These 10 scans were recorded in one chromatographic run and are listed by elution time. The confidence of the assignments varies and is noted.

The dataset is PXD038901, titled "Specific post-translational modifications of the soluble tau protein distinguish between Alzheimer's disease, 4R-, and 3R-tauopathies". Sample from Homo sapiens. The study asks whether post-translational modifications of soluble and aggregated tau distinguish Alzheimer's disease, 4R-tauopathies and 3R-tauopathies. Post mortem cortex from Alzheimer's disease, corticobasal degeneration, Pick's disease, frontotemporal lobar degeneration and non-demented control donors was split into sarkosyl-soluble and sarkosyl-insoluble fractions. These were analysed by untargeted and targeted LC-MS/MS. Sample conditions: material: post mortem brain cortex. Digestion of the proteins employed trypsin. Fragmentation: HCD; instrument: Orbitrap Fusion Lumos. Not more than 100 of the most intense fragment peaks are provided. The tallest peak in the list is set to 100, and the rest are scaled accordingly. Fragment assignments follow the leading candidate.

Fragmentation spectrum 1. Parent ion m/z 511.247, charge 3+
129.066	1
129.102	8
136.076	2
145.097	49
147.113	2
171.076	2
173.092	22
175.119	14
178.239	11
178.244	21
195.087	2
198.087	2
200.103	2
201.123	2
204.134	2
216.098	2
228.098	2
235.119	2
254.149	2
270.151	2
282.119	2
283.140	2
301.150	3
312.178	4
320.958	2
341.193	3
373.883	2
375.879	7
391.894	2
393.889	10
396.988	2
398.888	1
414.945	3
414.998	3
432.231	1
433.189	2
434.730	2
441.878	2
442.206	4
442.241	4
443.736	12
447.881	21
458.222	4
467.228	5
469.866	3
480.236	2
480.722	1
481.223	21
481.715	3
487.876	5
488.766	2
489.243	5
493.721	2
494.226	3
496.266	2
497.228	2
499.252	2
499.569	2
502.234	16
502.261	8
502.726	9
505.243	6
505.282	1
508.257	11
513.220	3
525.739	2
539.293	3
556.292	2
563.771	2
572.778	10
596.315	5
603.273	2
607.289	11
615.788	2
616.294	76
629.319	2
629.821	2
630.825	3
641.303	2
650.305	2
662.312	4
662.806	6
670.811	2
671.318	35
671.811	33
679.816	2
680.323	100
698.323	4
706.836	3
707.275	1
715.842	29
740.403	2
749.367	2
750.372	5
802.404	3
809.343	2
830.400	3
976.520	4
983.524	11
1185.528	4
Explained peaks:
* 145.097 = a2+
* 173.092 = b2+
* 175.119 = y1+
* 198.087 = int(QS-H2O)
* 200.103 = int(AQ)
* 216.098 = int(QS)
* 283.140 = b3-H2O+
* 301.150 = b3+
* 312.178 = y2+
* 434.730 = y6-H2O++
* 443.736 = y6++
* 499.252 = y7-H2O++
* 505.243 = precursor-H2O+++
* 508.257 = y7++
* 513.220 = y3-NH3+
* 563.771 = y8-H2O++
* 572.778 = y8++
* 607.289 = y9-H2O++
* 616.294 = y9++
* 629.319 = y4+
* 671.318 = y10-H2O++
* 671.811 = y10-NH3++
* 680.323 = y10++
* 706.836 = y11-H2O++
* 715.842 = y11++
Peptide candidates:
1. TAQSEETRVW[Dioxidation]HR (prob. 0.90)

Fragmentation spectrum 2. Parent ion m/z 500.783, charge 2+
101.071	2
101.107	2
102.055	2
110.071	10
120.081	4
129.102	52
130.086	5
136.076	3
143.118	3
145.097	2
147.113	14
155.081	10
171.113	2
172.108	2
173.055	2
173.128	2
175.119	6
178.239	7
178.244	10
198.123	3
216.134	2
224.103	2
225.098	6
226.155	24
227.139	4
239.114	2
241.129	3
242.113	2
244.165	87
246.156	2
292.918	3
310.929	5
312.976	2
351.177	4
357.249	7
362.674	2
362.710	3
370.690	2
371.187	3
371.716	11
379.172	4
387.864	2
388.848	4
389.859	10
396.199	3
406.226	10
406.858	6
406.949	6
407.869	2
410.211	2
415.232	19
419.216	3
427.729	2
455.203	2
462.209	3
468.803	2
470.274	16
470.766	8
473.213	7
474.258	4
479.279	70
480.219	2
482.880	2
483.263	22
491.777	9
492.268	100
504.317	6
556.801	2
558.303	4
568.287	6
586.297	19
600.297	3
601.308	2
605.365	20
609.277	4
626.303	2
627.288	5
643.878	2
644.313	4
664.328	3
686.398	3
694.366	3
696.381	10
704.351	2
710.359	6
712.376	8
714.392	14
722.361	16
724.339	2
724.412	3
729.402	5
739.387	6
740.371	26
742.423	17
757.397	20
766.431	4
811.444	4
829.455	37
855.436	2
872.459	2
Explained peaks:
* 101.107 = Imm-K
* 110.071 = Imm-H
* 120.081 = Imm-F
* 129.102 = y1-H2O+
* 130.086 = y1-NH3+
* 147.113 = y1+
* 172.108 = b1+
* 225.098 = int(SH)
* 226.155 = y2-H2O+
* 227.139 = y2-NH3+
* 239.114 = int(HT)
* 241.129 = b2-H2O+
* 242.113 = b2-NH3+
* 244.165 = y2+
* 357.249 = y3+
* 362.710 = y6-H2O++
* 370.690 = b6-NH3++
* 371.716 = y6++
* 379.172 = b3-NH3+
* 396.199 = b3+
* 406.226 = y7-H2O++
* 415.232 = y7++
* 419.216 = b7-NH3++
* 427.729 = b7++
* 473.213 = int(SHTF)
* 480.219 = b4-NH3+
* 491.777 = precursor-H2O++
* 492.268 = precursor-NH3++
* 504.317 = y4+
* 605.365 = y5+
* 626.303 = b5-H2O+
* 627.288 = b5-NH3+
* 644.313 = b5+
* 724.412 = y6-H2O+
* 729.402 = a6+
* 739.387 = b6-H2O+
* 740.371 = b6-NH3+
* 742.423 = y6+
* 757.397 = b6+
* 811.444 = y7-H2O+
* 829.455 = y7+
Peptide candidates:
1. [Carbamyl]-KSHTFLPK (prob. 0.90)

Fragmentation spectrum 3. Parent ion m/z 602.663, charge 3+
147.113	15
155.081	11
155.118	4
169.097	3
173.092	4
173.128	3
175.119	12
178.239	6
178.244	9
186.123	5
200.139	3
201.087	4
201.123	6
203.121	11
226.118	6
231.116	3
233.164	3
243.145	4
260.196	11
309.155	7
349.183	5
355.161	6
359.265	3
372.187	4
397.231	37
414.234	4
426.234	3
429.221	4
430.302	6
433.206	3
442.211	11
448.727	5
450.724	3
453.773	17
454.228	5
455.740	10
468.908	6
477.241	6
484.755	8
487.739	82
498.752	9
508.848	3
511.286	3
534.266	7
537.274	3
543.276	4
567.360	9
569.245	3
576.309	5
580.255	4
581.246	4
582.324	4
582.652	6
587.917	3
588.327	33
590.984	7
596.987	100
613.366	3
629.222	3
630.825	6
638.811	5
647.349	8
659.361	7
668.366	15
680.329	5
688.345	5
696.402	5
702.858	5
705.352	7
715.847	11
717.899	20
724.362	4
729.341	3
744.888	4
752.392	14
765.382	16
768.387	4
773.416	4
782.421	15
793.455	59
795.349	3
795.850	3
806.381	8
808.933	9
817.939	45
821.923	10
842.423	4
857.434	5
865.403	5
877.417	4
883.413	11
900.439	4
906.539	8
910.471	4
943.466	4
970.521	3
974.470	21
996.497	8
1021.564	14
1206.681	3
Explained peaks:
* 147.113 = y1+
* 173.092 = int(AE-CO)
* 186.123 = int(GK)
* 201.087 = int(AE)
* 226.118 = b2-NH3+
* 243.145 = b2+
* 260.196 = y2+
* 355.161 = b3-NH3+
* 359.265 = y3+
* 372.187 = b3+
* 397.231 = y7++
* 414.234 = int(VEGK)
* 430.302 = y4+
* 442.211 = b8-NH3++
* 450.724 = b8++
* 453.773 = y8++
* 454.228 = b4-NH3+
* 477.241 = int(LPEH)
* 498.752 = b9-NH3++
* 511.286 = y9++
* 534.266 = int(PEHAV)
* 567.360 = y5+
* 596.987 = precursor-NH3+++
* 647.349 = int(PEHAVL)
* 659.361 = y12-H2O++
* 668.366 = y12++
* 680.329 = b12-NH3++
* 696.402 = y6+
* 715.847 = b13-NH3++
* 717.899 = y13++
* 724.362 = b13++
* 765.382 = b14-NH3++
* 768.387 = b7-NH3+
* 773.416 = y14-H2O++
* 782.421 = y14++
* 793.455 = y7+
* 808.933 = y15-H2O++
* 817.939 = y15++
* 821.923 = b15-NH3++
* 883.413 = b8-NH3+
* 900.439 = b8+
* 906.539 = y8+
* 996.497 = b9-NH3+
* 1021.564 = y9+
* 1206.681 = y11+
Peptide candidates:
1. [Carbamyl]-KAEVEGKDLPEHAVLK (prob. 0.90)

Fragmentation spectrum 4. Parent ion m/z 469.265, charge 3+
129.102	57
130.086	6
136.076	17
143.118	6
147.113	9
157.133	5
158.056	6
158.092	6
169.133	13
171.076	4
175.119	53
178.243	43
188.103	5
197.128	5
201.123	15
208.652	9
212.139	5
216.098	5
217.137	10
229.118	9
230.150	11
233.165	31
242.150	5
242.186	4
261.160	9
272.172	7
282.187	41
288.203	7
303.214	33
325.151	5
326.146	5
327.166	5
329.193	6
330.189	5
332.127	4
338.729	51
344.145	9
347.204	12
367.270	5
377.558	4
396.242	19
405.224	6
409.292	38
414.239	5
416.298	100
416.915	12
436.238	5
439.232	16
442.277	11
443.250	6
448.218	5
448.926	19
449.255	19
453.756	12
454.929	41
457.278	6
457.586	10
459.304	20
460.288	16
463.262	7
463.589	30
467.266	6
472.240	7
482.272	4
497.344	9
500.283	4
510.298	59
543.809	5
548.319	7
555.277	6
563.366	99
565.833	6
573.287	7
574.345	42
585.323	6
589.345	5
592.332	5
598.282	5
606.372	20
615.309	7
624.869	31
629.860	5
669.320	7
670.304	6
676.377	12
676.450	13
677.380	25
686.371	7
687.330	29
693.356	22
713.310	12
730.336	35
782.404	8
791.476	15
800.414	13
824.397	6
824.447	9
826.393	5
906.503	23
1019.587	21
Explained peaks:
* 158.056 = b1+
* 158.092 = y1-NH3+
* 175.119 = y1+
* 201.123 = int(LD-CO)
* 208.652 = y3++
* 212.139 = int(TK-H2O)
* 229.118 = int(LD)
* 230.150 = int(TK)
* 233.165 = int(LF-CO)
* 242.186 = int(KL)
* 261.160 = int(LF)
* 282.187 = y4++
* 303.214 = y2+
* 338.729 = y5++
* 344.145 = int(LDD)
* 396.242 = y6++
* 416.298 = y3+
* 416.915 = y10+++
* 453.756 = y7++
* 463.262 = precursor-H2O+++
* 463.589 = precursor-NH3+++
* 472.240 = int(KLDD)
* 482.272 = b4-H2O+
* 500.283 = b4+
* 510.298 = y8++
* 563.366 = y4+
* 565.833 = y9-NH3++
* 574.345 = y9++
* 598.282 = b5-NH3+
* 615.309 = b5+
* 624.869 = y10++
* 676.450 = y5+
* 713.310 = b6-NH3+
* 730.336 = b6+
* 791.476 = y6+
* 826.393 = b7-NH3+
* 906.503 = y7+
* 1019.587 = y8+
Peptide candidates:
1. [Carbamyl]-NTKLDDLFLKR (prob. 0.85)
2. something else (prob. 0.15)

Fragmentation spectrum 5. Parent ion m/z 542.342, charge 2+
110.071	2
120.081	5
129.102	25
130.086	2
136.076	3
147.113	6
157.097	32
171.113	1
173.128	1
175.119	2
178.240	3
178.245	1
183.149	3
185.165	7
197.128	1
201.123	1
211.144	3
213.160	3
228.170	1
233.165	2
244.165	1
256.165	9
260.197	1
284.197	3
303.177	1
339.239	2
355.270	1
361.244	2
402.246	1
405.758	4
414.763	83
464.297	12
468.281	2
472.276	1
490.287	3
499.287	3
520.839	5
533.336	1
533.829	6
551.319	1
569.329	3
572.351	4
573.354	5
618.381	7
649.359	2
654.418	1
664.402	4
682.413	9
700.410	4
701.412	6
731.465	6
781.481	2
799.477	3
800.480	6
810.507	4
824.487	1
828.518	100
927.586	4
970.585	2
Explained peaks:
* 129.102 = a1+
* 130.086 = y1-NH3+
* 147.113 = y1+
* 157.097 = b1+
* 183.149 = int(PL-CO)
* 197.128 = int(VP)
* 211.144 = int(PL)
* 228.170 = a2+
* 256.165 = b2+
* 260.197 = y2+
* 339.239 = int(PLK)
* 361.244 = y3+
* 405.758 = y7-H2O++
* 414.763 = y7++
* 464.297 = y8++
* 468.281 = int(PLKE)
* 472.276 = y4-H2O+
* 490.287 = y4+
* 533.336 = precursor-H2O++
* 533.829 = precursor-NH3++
* 569.329 = int(PLKET)
* 618.381 = y5+
* 682.413 = int(PLKETI)
* 731.465 = y6+
* 810.507 = y7-H2O+
* 824.487 = b7+
* 828.518 = y7+
* 927.586 = y8+
Peptide candidates:
1. [Carbamyl]-LVPLKETIK (prob. 0.85)
2. something else (prob. 0.15)

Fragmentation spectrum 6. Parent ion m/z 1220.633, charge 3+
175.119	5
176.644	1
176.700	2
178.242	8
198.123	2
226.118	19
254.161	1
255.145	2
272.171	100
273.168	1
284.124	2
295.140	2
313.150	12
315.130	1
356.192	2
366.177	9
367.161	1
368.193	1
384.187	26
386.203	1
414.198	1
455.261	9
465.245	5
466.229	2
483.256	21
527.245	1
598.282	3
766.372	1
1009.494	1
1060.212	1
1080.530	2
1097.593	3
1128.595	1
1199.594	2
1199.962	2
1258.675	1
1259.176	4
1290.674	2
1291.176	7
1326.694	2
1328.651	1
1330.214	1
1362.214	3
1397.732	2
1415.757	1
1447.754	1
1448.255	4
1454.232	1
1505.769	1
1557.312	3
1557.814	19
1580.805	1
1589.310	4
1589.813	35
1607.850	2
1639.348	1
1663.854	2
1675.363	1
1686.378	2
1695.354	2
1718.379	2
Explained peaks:
* 175.119 = y1+
* 198.123 = a2+
* 226.118 = b2+
* 254.161 = y2-H2O+
* 255.145 = y2-NH3+
* 272.171 = y2+
* 284.124 = int(PAD)
* 295.140 = b3-H2O+
* 313.150 = b3+
* 356.192 = a4+
* 366.177 = b4-H2O+
* 367.161 = b4-NH3+
* 384.187 = b4+
* 386.203 = int(QSAV)
* 414.198 = int(DVQA)
* 455.261 = a5+
* 465.245 = b5-H2O+
* 466.229 = b5-NH3+
* 483.256 = b5+
* 527.245 = int(PADTAA)
* 766.372 = b8+
* 1009.494 = b11+
* 1080.530 = b12+
* 1097.593 = y10+
* 1258.675 = y23-CH4SO++
* 1259.176 = y23-CH4SO++ 13C
* 1290.674 = y23++
* 1415.757 = y27-CH4SO++
* 1447.754 = y27++
* 1448.255 = y27++ 13C
* 1557.312 = y30-CH4SO++
* 1580.805 = b31++
* 1589.310 = y30++
Peptide candidates:
1. PQSAVPADTAAAPEVGPVLRPLYM[Oxidation]DVQATTPLDPR (prob. 0.50)
2. PQSAVPADTAAAP[Oxidation]EVGPVLRPLYMDVQATTPLDPR (prob. 0.15)
3. PQSAVPADTAAAPEVGP[Oxidation]VLRPLYMDVQATTPLDPR (prob. 0.15)
4. PQSAVPADTAAAPEVGPVLRP[Oxidation]LYMDVQATTPLDPR (prob. 0.15)
The site of the modification is ambiguous.

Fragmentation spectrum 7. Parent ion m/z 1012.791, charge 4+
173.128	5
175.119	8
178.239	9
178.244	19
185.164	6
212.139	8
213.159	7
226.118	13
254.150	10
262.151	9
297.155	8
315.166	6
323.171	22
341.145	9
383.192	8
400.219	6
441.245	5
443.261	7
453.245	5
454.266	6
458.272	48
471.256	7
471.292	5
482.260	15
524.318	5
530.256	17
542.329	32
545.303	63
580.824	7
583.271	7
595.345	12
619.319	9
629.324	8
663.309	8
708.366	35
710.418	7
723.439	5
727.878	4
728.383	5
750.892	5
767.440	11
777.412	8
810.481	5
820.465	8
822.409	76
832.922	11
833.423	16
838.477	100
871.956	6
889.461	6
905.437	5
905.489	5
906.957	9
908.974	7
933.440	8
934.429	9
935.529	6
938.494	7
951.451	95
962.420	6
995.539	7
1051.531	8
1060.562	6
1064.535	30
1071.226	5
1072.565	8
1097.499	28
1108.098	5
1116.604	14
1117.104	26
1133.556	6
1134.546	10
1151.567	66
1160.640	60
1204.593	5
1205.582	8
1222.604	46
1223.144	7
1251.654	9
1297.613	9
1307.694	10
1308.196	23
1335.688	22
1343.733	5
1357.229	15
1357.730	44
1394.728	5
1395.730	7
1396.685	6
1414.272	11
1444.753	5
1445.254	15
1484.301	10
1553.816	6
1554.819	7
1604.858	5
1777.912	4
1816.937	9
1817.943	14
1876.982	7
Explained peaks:
* 175.119 = y1+
* 185.164 = int(LV-CO)
* 213.159 = int(LV)
* 226.118 = int(PQ)
* 262.151 = y2+
* 297.155 = int(APAG)
* 315.166 = int(ATAA)
* 323.171 = int(PPQ)
* 341.145 = int(PQD)
* 383.192 = int(LPN[Deamidated]G)
* 441.245 = y4-NH3+
* 454.266 = b5-NH3+
* 458.272 = y4+
* 471.292 = b5+
* 482.260 = int(PN[Deamidated]GLV)
* 524.318 = b6-H2O+
* 542.329 = b6+
* 545.303 = y5+
* 580.824 = b13++
* 583.271 = int(PQDLE)
* 595.345 = int(PN[Deamidated]GLVI)
* 663.309 = int(PPQPQD)
* 708.366 = y6+
* 710.418 = b8+
* 750.892 = b16++
* 767.440 = b9+
* 810.481 = a10+
* 820.465 = b10-H2O+
* 822.409 = y7+
* 838.477 = b10+
* 871.956 = b18++
* 908.974 = y17++
* 933.440 = y8-H2O+
* 934.429 = y8-NH3+
* 935.529 = b11+
* 951.451 = y8+
* 995.539 = b30+++
* 1064.535 = y9+
* 1108.098 = b22-NH3++
* 1116.604 = b22++
* 1117.104 = b22++ 13C
* 1133.556 = y10-H2O+
* 1134.546 = y10-NH3+
* 1151.567 = y10+
* 1160.640 = b13+
* 1204.593 = y11-H2O+
* 1205.582 = y11-NH3+
* 1222.604 = y11+
* 1307.694 = b26++
* 1308.196 = b26++ 13C
* 1335.688 = y12+
* 1357.229 = b27++
* 1357.730 = b27++ 13C
* 1444.753 = y26++
* 1445.254 = y26++ 13C
* 1484.301 = b30-NH3++
* 1604.858 = y15+
* 1816.937 = y17+
* 1817.943 = y17+ 13C
Peptide candidates:
1. VKATAAPAGAPPQPQDLEFTKLPN[Deamidated]GLVIASLENYSPVSR (prob. 0.95)

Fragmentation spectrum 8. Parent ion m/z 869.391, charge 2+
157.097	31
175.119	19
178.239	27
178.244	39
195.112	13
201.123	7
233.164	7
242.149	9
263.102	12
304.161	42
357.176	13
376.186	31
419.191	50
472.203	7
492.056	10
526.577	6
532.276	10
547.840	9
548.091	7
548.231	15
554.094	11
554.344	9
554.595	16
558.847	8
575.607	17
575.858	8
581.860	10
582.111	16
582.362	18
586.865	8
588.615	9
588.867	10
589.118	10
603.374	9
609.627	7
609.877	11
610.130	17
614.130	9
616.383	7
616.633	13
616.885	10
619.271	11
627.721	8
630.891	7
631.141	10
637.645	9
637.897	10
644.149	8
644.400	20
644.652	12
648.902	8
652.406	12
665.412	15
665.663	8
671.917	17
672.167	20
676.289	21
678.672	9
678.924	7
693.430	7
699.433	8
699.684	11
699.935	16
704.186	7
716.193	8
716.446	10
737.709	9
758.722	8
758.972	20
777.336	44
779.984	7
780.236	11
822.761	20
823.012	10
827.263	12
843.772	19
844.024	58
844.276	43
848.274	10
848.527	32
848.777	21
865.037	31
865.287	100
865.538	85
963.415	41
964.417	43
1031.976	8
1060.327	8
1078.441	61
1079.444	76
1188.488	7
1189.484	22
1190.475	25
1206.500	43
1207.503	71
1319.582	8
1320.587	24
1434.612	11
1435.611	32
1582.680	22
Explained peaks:
* 157.097 = b1+
* 175.119 = y1+
* 304.161 = b2+
* 357.176 = int(DLQ)
* 376.186 = int(FDL)
* 419.191 = b3+
* 472.203 = int(DLQD)
* 532.276 = b4+
* 548.231 = y4+
* 676.289 = y5+
* 777.336 = y6+
* 963.415 = y7+
* 964.417 = y7+ 13C
* 1078.441 = y8+
* 1079.444 = y8+ 13C
* 1188.488 = y9-H2O+
* 1189.484 = y9-NH3+
* 1206.500 = y9+
* 1319.582 = b10+
* 1434.612 = b11+
Peptide candidates:
1. [Carbamyl]-IFDLQDWTQEDER (prob. 0.90)

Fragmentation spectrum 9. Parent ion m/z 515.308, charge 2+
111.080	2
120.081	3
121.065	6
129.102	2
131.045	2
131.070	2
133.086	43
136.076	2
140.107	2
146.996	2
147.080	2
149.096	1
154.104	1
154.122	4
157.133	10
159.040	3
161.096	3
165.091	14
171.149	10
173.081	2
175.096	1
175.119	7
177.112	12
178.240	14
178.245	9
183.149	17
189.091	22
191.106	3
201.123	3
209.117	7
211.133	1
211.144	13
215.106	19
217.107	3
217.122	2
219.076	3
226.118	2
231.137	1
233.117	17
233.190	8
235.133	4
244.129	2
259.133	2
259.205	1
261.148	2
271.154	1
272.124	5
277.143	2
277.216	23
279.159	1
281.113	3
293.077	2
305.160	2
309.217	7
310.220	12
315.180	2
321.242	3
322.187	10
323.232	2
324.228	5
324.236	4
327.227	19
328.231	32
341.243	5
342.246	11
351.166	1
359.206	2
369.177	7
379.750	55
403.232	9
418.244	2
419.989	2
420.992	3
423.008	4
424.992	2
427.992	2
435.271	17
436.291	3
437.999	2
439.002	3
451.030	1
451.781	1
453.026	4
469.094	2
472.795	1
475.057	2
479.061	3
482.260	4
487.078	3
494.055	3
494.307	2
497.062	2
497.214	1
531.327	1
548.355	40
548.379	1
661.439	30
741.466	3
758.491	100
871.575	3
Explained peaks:
* 120.081 = Imm-F
* 131.045 = a1+
* 159.040 = b1+
* 175.119 = y1+
* 244.129 = a2+
* 272.124 = b2+
* 305.160 = y2-NH3+
* 322.187 = y2+
* 324.228 = int(LPL)
* 351.166 = b3-H2O+
* 369.177 = b3+
* 379.750 = y6++
* 418.244 = y3-NH3+
* 435.271 = y3+
* 436.291 = y7++
* 482.260 = b4+
* 531.327 = y4-NH3+
* 548.355 = y4+
* 661.439 = y5+
* 741.466 = y6-NH3+
* 758.491 = y6+
* 871.575 = y7+
Peptide candidates:
1. [Carbamyl]-DLPLLLFR (prob. 0.90)

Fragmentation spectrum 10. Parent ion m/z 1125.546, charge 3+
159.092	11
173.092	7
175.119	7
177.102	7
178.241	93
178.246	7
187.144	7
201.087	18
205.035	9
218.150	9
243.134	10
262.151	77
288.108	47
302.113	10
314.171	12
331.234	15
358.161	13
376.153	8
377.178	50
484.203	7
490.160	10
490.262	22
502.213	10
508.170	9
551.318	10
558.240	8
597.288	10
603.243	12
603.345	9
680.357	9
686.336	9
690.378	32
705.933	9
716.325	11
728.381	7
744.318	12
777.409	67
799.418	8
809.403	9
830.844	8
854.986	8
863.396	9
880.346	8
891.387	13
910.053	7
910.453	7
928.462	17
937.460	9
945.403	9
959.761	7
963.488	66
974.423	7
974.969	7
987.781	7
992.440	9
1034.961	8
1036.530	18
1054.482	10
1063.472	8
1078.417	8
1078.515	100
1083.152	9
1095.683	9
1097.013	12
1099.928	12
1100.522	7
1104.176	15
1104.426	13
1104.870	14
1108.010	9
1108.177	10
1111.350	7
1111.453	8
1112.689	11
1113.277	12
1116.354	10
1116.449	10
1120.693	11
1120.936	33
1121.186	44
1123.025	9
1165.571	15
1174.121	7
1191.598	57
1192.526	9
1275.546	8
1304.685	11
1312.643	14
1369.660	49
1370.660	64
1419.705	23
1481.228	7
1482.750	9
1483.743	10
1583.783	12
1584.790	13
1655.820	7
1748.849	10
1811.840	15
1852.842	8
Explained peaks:
* 159.092 = Imm-W
* 173.092 = a2+
* 175.119 = y1+
* 201.087 = b2+
* 262.151 = y2+
* 314.171 = b3+
* 358.161 = int(IED)
* 376.153 = int(M[Oxidation]DL)
* 377.178 = y3+
* 490.262 = y4+
* 558.240 = b5+
* 603.345 = y5+
* 690.378 = y6+
* 716.325 = a6+
* 744.318 = b6+
* 777.409 = y7+
* 863.396 = a7+
* 891.387 = b7+
* 963.488 = y8+
* 974.423 = b8-H2O+
* 992.440 = b8+
* 1063.472 = b9+
* 1078.515 = y9+
* 1191.598 = y10+
* 1275.546 = b11-H2O+
* 1304.685 = y11+
* 1419.705 = y12+
* 1811.840 = y16+
Peptide candidates:
1. AEIEDWFTAETLGVSGTM[Oxidation]DLLDWSSLIDSR at M+1 (prob. 0.90)